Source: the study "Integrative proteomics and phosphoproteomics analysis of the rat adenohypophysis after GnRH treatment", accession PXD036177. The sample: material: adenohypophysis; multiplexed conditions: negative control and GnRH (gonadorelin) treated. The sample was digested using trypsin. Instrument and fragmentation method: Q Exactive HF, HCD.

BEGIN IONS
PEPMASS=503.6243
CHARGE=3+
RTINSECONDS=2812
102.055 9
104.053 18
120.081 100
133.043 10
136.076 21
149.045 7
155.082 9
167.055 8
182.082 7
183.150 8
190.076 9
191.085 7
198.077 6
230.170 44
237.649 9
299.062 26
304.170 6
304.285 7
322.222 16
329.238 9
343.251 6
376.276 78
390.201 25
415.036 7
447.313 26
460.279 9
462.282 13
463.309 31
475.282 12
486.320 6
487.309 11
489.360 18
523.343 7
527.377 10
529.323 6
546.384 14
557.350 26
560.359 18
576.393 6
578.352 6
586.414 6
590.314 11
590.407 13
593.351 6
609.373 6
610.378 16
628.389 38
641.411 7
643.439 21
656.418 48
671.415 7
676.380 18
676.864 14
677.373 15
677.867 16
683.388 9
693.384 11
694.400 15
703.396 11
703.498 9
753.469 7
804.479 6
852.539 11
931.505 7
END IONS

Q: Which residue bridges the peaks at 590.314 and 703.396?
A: With a residue mass of 113.084, leucine or isoleucine (L/I) matches the gap of 113.082.

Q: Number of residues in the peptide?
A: Its length is 9 residues.

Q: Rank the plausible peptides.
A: [TMT6plex]-QMTLLDMAK[TMT6plex] (almost certain)

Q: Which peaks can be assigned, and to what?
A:
y(1)	376.276
cleaved tag	230.170
y(2)	447.313
immonium M	104.053
b(4)	703.396
b(3)	590.314
y(4)	693.384
y(6)²⁺	460.279
b(6)	931.505
y(3)	578.352